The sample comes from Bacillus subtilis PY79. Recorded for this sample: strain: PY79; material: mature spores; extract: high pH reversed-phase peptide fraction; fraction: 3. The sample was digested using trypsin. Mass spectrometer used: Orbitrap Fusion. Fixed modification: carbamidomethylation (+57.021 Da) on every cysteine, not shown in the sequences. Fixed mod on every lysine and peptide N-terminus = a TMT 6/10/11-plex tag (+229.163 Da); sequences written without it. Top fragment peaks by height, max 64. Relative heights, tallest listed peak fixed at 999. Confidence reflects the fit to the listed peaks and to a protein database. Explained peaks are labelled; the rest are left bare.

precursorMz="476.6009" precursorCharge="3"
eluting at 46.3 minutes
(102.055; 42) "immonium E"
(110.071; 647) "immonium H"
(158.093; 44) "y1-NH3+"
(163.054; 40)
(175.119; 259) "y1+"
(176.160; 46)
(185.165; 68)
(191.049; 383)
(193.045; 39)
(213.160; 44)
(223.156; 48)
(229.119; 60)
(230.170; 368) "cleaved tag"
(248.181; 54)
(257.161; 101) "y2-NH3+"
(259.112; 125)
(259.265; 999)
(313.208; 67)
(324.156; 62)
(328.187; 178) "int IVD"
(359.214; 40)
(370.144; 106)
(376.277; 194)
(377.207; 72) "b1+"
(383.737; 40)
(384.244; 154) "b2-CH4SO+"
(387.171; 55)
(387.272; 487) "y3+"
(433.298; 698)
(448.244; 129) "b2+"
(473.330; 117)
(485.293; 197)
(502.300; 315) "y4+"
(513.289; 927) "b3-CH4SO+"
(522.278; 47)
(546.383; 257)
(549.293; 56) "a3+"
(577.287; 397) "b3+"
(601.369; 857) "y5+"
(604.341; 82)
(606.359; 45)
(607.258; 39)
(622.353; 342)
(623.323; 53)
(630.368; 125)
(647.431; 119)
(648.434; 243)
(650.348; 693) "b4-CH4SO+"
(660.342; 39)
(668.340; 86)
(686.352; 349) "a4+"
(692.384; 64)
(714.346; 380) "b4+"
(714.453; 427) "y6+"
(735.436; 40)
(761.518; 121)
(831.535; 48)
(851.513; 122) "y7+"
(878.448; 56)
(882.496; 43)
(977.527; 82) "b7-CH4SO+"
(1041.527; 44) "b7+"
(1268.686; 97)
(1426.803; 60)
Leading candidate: M[Oxidation]AEHIVDLVR 99%
Modifications: oxidation on M1
Theoretical neutral mass: 1426.7805 Da
Error: +0.2 ppm
Explained intensity: 57%
Bonds covered: 8 of 9
Protein's organism: Bacillus subtilis
Order not shown by the fragments: L8-V9